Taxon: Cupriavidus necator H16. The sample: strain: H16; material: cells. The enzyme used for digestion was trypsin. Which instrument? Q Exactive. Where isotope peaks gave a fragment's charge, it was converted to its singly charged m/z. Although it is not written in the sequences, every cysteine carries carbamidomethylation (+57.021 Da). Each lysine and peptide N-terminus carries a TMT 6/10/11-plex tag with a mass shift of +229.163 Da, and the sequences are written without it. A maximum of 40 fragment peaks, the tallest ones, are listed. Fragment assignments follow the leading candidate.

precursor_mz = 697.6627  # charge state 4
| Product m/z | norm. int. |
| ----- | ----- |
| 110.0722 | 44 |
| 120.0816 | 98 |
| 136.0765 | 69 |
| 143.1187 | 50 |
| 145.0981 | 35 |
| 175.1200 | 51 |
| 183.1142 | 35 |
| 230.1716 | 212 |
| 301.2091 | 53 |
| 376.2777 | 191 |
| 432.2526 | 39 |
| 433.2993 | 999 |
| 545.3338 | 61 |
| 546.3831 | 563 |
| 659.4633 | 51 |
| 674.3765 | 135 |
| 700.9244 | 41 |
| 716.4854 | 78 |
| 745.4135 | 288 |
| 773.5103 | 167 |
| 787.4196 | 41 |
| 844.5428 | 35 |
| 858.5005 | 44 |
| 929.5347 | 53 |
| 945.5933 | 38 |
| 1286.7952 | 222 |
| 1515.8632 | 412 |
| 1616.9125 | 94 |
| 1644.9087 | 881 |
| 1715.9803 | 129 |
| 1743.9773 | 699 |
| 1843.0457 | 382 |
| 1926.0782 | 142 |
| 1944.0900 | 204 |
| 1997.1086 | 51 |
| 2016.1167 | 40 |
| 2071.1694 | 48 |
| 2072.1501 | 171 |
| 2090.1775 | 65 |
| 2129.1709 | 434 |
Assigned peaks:
230.1716  cleaved tag
301.2091  b1
376.2777  y1
432.2526  b2
433.2993  y2
545.3338  b3
546.3831  y3
659.4633  y4
674.3765  b4
700.9244  b9^2+
716.4854  y5
745.4135  b5
773.5103  y6
844.5428  y7
858.5005  b6
929.5347  b7
945.5933  y8
1286.7952  b8
1515.8632  b10
1616.9125  a11
1644.9087  b11
1715.9803  a12
1743.9773  b12
1843.0457  b13
1926.0782  b14-H2O
1944.0900  b14
1997.1086  b15-H2O
2072.1501  b16
2129.1709  b17
Best match: AMLEALAKNDEVVTAGGILGK
Certainty: 99%
Other possibilities: none
Modified residues: only the fixed ones; Molecular formula: C115[13C]12H218N27[15N]3O36S; Precursor mass error: +1.2 ppm; Matched intensity: 92%; Bond coverage: 20 of 20; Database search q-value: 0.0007; Protein: Sec translocon accessory complex subunit YajC (yajC, Q0K732); Organism: Cupriavidus necator